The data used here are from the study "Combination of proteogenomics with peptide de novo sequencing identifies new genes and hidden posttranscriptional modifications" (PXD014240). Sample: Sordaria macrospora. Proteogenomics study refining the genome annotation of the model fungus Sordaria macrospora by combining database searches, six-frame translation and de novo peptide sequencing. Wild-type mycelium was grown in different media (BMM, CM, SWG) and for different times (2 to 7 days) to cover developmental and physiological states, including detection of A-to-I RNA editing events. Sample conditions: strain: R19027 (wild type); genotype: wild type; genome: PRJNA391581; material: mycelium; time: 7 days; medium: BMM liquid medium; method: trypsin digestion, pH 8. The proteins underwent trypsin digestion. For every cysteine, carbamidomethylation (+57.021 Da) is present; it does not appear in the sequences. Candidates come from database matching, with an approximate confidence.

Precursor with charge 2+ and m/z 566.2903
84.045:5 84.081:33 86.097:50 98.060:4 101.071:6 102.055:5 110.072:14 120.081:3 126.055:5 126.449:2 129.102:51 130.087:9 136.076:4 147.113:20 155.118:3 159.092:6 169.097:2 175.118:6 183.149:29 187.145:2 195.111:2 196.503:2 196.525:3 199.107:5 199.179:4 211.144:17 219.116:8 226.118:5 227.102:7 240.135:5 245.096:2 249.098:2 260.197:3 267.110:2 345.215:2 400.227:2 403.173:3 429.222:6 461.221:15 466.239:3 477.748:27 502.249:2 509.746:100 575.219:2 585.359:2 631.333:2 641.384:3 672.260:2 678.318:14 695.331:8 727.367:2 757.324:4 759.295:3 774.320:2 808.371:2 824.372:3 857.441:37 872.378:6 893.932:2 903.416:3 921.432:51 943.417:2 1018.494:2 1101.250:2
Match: IPPEM(ox)NSSIK
Confidence in the match: 0.99
Precursor mass error: +1.7 ppm
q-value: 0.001
Species: Sordaria macrospora
Order not shown by the fragments: M5-S8
Explained peaks:
* 84.045 = immonium E-H2O
* 84.081 = immonium K-NH3
* 86.097 = immonium L/I
* 102.055 = immonium E
* 129.102 = y_1-H2O
* 130.087 = y_1-NH3
* 147.113 = y_1
* 183.149 = a_2
* 195.111 = PP internal
* 199.107 = PE-CO internal
* 211.144 = b_2
* 227.102 = PE internal
* 260.197 = y_2
* 429.222 = y_8-CH4SO(2+)
* 461.221 = y_8(2+)
* 477.748 = y_9-CH4SO(2+)
* 509.746 = y_9(2+)
* 672.260 = PPEM(ox)NS internal
* 678.318 = y_6-NH3
* 695.331 = y_6
* 824.372 = y_7
* 872.378 = b_8
* 903.416 = y_8-H2O
* 921.432 = y_8
* 1018.494 = y_9